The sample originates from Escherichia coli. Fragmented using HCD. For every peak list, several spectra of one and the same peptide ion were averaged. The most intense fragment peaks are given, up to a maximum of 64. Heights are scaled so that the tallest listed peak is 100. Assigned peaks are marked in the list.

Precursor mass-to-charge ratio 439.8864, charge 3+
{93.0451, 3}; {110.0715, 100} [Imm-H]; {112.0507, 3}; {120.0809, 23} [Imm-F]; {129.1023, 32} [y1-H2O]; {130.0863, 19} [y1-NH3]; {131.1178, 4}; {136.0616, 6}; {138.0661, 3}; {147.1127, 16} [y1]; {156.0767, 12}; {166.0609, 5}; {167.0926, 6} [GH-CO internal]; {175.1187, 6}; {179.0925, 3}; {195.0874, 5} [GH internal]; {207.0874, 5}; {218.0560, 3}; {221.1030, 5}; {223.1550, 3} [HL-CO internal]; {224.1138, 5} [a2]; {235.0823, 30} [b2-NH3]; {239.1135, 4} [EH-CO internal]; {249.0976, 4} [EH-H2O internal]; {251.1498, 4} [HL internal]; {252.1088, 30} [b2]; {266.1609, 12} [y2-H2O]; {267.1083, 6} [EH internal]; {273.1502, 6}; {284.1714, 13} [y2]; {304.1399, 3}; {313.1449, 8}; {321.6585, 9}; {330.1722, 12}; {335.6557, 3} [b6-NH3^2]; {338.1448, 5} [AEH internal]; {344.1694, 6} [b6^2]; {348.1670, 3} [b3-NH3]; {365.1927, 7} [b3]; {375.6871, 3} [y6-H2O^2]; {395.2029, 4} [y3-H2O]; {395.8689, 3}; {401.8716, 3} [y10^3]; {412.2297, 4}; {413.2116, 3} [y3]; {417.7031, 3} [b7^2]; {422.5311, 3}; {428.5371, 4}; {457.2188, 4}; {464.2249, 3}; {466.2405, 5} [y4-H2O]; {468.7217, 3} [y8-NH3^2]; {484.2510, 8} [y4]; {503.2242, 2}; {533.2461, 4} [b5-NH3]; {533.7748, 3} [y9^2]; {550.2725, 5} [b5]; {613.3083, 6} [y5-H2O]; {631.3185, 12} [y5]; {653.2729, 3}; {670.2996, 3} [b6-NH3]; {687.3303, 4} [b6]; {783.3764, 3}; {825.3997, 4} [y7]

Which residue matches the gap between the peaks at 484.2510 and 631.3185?
The interval measures 147.0675 and matches phenylalanine (F), residue mass 147.0684.

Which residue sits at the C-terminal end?
Lysine, written K.

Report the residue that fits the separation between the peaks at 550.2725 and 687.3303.
The separation is 137.0578, consistent with histidine (H) at residue mass 137.0589.

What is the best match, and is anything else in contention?
NHLQGHFAEHK [high]